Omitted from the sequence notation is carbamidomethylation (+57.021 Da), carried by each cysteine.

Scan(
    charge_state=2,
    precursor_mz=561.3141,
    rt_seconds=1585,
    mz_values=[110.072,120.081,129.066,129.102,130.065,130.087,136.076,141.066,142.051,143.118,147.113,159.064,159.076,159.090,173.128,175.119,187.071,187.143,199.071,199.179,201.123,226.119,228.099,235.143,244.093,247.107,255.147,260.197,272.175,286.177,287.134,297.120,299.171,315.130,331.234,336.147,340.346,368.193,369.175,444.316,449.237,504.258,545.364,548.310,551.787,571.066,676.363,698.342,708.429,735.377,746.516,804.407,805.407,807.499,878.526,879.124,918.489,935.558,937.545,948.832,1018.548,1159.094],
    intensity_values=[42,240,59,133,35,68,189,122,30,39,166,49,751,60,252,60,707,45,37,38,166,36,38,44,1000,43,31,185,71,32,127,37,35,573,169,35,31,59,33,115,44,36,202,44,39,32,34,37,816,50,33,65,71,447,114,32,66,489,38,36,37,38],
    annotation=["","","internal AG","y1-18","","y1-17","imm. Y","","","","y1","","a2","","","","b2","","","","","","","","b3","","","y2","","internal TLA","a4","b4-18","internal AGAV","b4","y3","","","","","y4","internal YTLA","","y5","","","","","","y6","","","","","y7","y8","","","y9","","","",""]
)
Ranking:
  DAGAVYTLALK [0.99]
Mods: none
Formula: C51H84N12O16
Share of listed intensity explained: 74%
Backbone bonds with an ion: 9 of 10
Organism: Homo sapiens

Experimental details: The sample material stems from Homo sapiens. Study of full-length transmembrane alpha-Klotho expression across human tissues and primary cells, using antibody methods plus targeted PRM mass spectrometry. Gel bands of 75-150 kDa were digested and analysed to detect full-length isoform-specific peptides. Recombinant human alpha-Klotho served as reference control. Tissue/cell lysates in RIPA, 50 ug run on SDS-PAGE, 75-150 kDa band excised, in-gel trypsin digestion without alkylation, nanoLC Dionex Ultimate 3000 with Q Exactive PRM. The sample: method: PRM, Q Exactive, gel band 75-150 kDa. Fragmentation was carried out by HCD.